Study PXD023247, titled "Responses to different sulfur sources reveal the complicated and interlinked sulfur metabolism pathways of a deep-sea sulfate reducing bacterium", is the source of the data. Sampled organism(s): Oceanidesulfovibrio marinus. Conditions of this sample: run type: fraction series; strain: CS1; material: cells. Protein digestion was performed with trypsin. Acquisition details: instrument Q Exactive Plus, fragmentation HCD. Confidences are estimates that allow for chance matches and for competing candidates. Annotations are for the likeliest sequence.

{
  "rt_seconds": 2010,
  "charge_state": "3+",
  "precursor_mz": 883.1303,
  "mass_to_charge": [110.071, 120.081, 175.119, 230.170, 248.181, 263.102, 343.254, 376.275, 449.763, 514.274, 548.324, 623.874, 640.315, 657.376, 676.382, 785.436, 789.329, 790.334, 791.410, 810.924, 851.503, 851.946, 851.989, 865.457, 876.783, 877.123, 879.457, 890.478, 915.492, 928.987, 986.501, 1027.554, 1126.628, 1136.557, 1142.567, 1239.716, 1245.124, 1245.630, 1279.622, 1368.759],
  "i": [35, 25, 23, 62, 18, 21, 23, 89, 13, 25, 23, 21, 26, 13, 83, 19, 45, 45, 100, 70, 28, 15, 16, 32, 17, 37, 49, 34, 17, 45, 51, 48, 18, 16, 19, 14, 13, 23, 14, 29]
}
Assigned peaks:
376.275,y1 +K(+229.16)
548.324,y3 +GD
676.382,y4 +Q
791.410,y5 +N(+0.98)
890.478,y6 +V
514.274,y7 2+ +H
1142.567,y8 +D
1279.622,y9 +H
640.315,y9 2+
343.254,b1 +(+229.16)-L
657.376,b4 +ANE
785.436,b6 +AG
1027.554,b8 +IE
1126.628,b9 +V
1239.716,b10 +I
1368.759,b11 +E
810.924,b13 2+ +HD
879.457,b14 2+ +H
928.987,b15 2+ +V
986.501,b16 2+ +N(+0.98)
1136.557,b19 2+ +QGD
877.123,prec-H2O 3+
110.071,immonium H
230.170,cleaved tag
Peptide matches:
- (+229.16)-LANEAGIEVIEHDHVN(+0.98)QGDK(+229.16) | high
Modifications: a TMT 6/10/11-plex tag on the N-terminus, deamidation on N16 and a TMT 6/10/11-plex tag on K20
Calculated mass: 2646.3655 Da
Intensity explained: 72%
Bond coverage: 14 of 19
Protein match: Branched-chain amino acid ABC transporter substrate-binding protein (DQK91_04950, A0A6P1ZNW6)
Species: Oceanidesulfovibrio marinus
Measured neutral mass: 2646.369 Da
Order not shown by the fragments: A2-E4, A5-G6, I7-E8, G18-D19